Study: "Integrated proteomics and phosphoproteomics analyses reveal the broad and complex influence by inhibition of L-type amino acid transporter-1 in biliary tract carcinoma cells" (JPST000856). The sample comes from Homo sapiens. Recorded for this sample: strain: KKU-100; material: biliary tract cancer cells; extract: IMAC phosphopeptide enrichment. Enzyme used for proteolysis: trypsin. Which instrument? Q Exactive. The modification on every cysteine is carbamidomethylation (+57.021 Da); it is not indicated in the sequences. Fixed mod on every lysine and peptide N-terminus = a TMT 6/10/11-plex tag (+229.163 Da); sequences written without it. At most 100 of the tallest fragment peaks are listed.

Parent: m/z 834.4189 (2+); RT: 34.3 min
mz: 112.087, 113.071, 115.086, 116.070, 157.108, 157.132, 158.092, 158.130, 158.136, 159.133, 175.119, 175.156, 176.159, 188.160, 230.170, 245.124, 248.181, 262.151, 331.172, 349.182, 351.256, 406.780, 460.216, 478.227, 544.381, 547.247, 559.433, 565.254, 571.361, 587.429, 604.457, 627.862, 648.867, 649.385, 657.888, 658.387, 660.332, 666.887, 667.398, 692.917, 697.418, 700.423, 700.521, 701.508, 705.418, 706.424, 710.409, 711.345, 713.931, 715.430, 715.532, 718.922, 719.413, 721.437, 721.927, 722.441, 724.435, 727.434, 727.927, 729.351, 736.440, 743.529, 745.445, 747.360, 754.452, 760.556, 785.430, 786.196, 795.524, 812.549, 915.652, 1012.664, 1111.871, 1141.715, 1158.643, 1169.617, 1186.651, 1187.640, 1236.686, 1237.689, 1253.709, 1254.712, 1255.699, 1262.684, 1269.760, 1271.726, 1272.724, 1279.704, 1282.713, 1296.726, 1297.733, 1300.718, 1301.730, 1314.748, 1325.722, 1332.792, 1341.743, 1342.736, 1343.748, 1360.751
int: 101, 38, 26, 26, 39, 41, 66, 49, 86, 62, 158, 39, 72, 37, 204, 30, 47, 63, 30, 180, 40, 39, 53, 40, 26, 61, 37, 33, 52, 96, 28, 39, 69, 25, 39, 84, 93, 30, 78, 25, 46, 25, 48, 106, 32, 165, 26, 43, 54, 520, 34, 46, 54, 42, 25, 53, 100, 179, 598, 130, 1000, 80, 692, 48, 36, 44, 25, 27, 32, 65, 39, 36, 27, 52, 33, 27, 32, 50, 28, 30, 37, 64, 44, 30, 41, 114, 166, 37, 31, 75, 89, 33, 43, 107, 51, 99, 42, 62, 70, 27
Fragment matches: tag ion = 230.17, y1 = 175.12, imm. R-NH3 = 112.09, b1 = 587.43, y6-H3PO4 = 660.33, b2 = 743.53, y1-NH3 = 158.09, b3-H3PO4 = 812.55, y2 = 262.15, y5-H3PO4 = 547.25, y4-H3PO4 = 460.22, b6-H3PO4 = 1141.72, b6-H3PO4++ = 571.36, b8++ = 747.36, y1-H2O = 157.11, a1 = 559.43, b5-H3PO4 = 1012.66, a2 = 715.53, y2-NH3 = 245.12, y3-H3PO4 = 331.17, precursor-H3PO4++ = 785.43
What it could be: {"KRS(ph)ISES(ph)SR": 0.80, "KRS(ph)IS(ph)ESSR": 0.05}
Protein match: Pinin (PNN, Q9H307); Position in protein: 688-696; Species: Homo sapiens; Precursor neutral mass: 1666.823 Da